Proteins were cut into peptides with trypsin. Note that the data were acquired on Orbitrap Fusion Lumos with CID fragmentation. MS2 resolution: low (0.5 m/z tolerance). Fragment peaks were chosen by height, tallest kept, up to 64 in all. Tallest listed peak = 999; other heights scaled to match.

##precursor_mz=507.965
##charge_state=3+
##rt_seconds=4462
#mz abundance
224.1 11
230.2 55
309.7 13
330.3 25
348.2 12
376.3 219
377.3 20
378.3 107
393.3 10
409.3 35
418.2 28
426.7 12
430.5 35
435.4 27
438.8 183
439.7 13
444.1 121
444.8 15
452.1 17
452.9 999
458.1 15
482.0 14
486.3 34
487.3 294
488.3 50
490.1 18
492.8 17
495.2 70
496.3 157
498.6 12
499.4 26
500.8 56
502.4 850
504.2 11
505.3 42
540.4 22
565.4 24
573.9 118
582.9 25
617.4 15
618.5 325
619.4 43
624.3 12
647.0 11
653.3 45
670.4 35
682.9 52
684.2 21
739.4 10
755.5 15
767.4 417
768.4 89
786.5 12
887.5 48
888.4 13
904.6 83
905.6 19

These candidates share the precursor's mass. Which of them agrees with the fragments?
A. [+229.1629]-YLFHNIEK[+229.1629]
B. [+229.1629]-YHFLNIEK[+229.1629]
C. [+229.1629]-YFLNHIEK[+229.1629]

The answer is C, [+229.1629]-YFLNHIEK[+229.1629]. Matched b and y ion counts: 11 for A, 10 for B and 15 for C.

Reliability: confident
Assignments: 452.9 (b5²⁺), 502.4 (prec-H2O³⁺), 767.4 (b4), 618.5 (y3), 487.3 (y2-H2O), 376.3 (y1), 444.1 (b5-H2O²⁺ or b5-NH3²⁺), 573.9 (b7²⁺), 378.3 (y4²⁺), 768.4 (b4+i), 904.6 (b5), 653.3 (b3), 619.4 (y3+i), 505.3 (y2), 435.4 (y5²⁺), 540.4 (b2), 377.3 (y1+i), 905.6 (b5+i), 755.5 (y4)